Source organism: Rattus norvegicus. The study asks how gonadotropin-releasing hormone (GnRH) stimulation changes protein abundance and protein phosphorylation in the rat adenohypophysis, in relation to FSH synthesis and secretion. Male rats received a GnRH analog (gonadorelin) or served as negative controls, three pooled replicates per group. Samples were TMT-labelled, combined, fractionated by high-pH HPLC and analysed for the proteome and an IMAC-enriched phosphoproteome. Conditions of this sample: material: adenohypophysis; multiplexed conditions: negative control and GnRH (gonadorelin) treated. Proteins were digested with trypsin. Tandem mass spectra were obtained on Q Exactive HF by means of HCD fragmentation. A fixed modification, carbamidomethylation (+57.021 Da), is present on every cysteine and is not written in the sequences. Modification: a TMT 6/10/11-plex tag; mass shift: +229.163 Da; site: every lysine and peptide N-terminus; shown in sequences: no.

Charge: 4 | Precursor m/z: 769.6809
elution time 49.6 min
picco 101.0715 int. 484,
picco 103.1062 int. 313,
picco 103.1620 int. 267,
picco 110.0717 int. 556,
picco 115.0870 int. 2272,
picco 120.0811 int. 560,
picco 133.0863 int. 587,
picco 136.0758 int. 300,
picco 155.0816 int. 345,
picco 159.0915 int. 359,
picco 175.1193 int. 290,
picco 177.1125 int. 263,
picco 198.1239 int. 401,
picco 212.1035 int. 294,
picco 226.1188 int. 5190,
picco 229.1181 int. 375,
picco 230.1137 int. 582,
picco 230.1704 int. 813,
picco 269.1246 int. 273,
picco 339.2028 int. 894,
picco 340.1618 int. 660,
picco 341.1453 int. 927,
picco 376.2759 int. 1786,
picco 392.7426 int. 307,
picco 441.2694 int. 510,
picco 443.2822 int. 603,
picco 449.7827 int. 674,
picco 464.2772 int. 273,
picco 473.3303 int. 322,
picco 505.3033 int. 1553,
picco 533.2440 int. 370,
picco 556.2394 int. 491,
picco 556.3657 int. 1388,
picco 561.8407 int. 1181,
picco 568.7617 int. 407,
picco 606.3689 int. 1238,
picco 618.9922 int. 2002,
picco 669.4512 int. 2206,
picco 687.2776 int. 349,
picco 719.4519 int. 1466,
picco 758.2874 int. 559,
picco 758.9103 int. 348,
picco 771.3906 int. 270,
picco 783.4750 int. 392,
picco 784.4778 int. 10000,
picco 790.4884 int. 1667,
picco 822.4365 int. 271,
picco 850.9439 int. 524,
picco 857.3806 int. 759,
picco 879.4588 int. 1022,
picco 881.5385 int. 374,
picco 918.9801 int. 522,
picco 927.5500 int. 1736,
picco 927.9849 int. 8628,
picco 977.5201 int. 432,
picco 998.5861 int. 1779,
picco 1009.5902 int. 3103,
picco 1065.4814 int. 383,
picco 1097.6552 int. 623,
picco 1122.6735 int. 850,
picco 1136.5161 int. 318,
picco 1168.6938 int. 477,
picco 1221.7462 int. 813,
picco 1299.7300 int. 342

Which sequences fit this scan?
NVLLDPQLVPGGGASEMAVAHALTEK (confidence 99%)

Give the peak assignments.
101.07 = imm(Q), 110.07 = imm(H), 155.08 = PG internal, 198.12 = PQ-CO internal, 212.10 = PGG internal, 226.12 = PQ internal, 229.12 = LD internal, 230.17 = tag ion, 269.12 = PGGG internal, 339.20 = PQL internal, 340.16 = PGGGA internal, 341.15 = DPQ internal, 376.28 = y1+, 441.27 = VLLD internal, 443.28 = b2+, 464.28 = y6++, 556.37 = b3+, 606.37 = y3+, 618.99 = y17+++, 669.45 = b4+, 719.45 = y4+, 784.48 = b5+, 790.49 = y5+, 822.44 = y14++, 850.94 = y15++, 879.46 = y16++, 881.54 = b6+, 918.98 = y17-H2O++, 927.55 = y6+, 927.98 = y17++, 977.52 = y18++, 998.59 = y7+, 1009.59 = b7+, 1097.66 = y8+, 1122.67 = b8+, 1168.69 = y9+, 1221.75 = b9+, 1299.73 = y10+

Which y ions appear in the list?
y1, y3, y4, y5, y6, y7, y8, y9, y10, y14, y15, y16, y17 and y18.

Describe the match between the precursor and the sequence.
+3.4 ppm, based on a calculated m/z of 769.6783.

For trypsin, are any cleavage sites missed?
None were missed.